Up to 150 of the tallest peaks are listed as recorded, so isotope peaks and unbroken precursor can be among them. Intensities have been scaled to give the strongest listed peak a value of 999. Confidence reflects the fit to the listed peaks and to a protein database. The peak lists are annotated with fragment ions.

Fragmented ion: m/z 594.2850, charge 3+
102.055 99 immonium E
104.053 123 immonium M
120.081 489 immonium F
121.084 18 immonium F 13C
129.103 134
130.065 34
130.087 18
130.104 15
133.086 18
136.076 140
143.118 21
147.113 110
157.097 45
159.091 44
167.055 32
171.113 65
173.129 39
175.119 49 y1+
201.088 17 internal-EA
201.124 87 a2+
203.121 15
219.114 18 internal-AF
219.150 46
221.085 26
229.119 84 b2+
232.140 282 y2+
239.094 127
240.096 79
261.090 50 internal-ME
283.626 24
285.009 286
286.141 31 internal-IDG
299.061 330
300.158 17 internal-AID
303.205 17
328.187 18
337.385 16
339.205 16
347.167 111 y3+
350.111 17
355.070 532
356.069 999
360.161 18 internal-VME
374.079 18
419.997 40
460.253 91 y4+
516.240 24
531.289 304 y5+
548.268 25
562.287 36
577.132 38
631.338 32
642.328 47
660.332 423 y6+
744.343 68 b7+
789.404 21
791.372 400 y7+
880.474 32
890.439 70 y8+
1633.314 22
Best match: VEEDSLAFVMEAIDGR (very strong)
Modifications: none | Mass error: -1.0 ppm | Matched intensity: 44% | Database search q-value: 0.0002 | From protein: 60S acidic ribosomal protein, putative (Tb09.160.4200, Q38EY6) | Species: Trypanosoma brucei

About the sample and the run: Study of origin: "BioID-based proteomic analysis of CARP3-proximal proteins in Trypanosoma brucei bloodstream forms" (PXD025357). The origin of the sample is Trypanosoma brucei. Recorded for this sample: material: cells; time: bloodstream form. The protein sample was treated with trypsin for digestion. Measurements were performed with Q Exactive as the instrument. Fragment peaks have been charge-reduced to 1+ wherever their charge could be determined.